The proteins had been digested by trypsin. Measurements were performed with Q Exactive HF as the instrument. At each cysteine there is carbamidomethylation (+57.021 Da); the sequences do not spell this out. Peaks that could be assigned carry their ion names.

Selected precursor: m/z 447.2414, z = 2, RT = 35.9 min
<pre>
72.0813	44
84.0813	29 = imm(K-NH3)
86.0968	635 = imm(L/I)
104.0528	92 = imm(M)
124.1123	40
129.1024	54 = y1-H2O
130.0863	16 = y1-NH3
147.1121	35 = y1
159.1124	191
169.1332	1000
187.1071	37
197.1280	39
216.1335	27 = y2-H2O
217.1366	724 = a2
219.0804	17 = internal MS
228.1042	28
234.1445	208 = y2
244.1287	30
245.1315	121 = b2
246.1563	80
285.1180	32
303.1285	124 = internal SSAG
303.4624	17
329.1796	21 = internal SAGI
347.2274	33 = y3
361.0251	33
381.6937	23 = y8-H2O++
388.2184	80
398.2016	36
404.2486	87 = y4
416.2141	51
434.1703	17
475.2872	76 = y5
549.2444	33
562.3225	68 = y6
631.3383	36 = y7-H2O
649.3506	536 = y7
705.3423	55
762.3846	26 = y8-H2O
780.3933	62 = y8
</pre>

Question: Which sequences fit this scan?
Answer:
- LMSSAGISK	firm, 99%

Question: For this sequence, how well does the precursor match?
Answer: A theoretical m/z of 447.2417 puts the error at -0.6 ppm.

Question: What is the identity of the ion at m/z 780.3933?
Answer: The peak at m/z 780.3933 comes from y8, that is, the last 8 residues (MSSAGISK), charge 1+.